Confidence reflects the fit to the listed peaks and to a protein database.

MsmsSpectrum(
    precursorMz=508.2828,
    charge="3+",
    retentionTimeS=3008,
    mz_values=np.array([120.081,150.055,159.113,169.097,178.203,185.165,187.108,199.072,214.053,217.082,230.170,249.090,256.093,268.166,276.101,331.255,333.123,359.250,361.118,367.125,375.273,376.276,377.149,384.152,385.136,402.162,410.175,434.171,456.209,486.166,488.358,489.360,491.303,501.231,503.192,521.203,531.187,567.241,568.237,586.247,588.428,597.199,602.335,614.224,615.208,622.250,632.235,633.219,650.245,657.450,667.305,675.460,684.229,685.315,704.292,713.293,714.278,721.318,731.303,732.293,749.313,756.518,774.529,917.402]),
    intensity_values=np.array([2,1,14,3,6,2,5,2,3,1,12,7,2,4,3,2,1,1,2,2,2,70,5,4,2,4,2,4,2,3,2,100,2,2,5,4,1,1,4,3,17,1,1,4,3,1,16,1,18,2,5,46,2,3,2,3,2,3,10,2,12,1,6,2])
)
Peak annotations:
159.113 int(VS-CO)
169.097 int(VS-H2O)
187.108 int(VS)
199.072 int(SE-H2O)
217.082 int(SE)
230.170 whole tag
249.090 b2
276.101 int(M(ox)Q)
333.123 int(M(ox)QG)
359.250 y1-NH3
376.276 y1
377.149 b3
402.162 int(QGSE)
434.171 b4
489.360 y2
503.192 b5-H2O
521.203 b5
586.247 b6-CH4SO
588.428 y3
622.250 a6
632.235 b6-H2O
633.219 b6-NH3
650.245 b6
657.450 y4-H2O
675.460 y4
685.315 b7-CH4SO
721.318 a7
731.303 b7-H2O
732.293 b7-NH3
749.313 b7
756.518 y5-H2O
774.529 y5
917.402 b9-H2O
Top candidate: TM(ox)QGSEVVSVLK(tmt), 99%
Modified residues: oxidation on M2 and a TMT 6/10/11-plex tag on K12; Chemical formula: C62[13C]4H116N15[15N]O22S; Precursor mass error: -0.6 ppm; Explained intensity: 84%; Cleavages seen: 10 of 11; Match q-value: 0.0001; Species: Mus musculus; Neutral mass: 1521.827 Da; Order not fixed by the main ion series: T1-M2

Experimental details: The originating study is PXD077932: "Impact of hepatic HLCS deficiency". Organism of origin: Mus musculus. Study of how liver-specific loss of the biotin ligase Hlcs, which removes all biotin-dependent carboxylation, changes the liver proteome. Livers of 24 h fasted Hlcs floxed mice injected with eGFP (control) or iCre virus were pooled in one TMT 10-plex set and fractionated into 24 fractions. Recorded for this sample: run type: fraction series; material: liver; genotype: Hlcs floxed; time: 24 h fasted; tmt mix: eGFP-injected control and iCre-injected Hlcs liver knockout; fraction: 18. Digestion was done with trypsin. For these measurements the instrument was Orbitrap Fusion Lumos and fragmentation was done by HCD.